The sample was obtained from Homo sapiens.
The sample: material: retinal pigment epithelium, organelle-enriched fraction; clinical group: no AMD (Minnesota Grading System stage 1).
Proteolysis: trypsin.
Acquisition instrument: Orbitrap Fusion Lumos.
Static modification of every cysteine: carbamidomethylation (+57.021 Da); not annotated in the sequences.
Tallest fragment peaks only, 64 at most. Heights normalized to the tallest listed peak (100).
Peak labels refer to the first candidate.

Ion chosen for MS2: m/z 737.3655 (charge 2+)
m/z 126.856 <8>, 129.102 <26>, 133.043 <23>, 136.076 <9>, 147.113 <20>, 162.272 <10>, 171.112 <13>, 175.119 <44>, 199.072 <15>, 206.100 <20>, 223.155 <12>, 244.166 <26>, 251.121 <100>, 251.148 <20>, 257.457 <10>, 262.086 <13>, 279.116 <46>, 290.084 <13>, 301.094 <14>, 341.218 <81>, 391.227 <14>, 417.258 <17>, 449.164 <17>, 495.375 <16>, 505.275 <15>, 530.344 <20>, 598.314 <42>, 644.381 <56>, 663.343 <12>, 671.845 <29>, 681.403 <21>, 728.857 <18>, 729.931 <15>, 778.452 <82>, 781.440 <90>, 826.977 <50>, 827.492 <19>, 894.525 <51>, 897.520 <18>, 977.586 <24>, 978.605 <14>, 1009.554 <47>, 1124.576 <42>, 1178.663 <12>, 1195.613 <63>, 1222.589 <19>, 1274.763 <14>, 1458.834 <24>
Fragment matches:
175.119: y1 +R
417.258: y3 +NK
530.344: y4 +L
644.381: y5 +N
781.440: y6 +H
391.227: y6(2+)
894.525: y7 +L
1009.554: y8 +D
505.275: y8(2+)
1124.576: y9 +D
1195.613: y10 +A
598.314: y10(2+)
671.845: y11(2+) +F
279.116: b2 +MF
251.121: a2
728.857: precursor-17(2+)
223.155: int(LH-28)
251.148: int(LH)
449.164: int(FADD)
Likeliest peptide: MFADDLHNLNKR (almost certain, 99%)
Mods: none
Chemical formula: C63H100N20O19S
Theoretical neutral mass: 1472.7194 Da
Precursor mass error: -2.0 ppm
Bonds covered: 10 of 11
Protein match: Large ribosomal subunit protein mL51 (MRPL51, Q4U2R6)
Taxon: Homo sapiens
Further peaks fit a co-eluting peptide: ESVAATPPPSPSLPAKPKPPSR [z=3] - y6 681.403, y9 977.586, y12 1274.763, y14 1458.834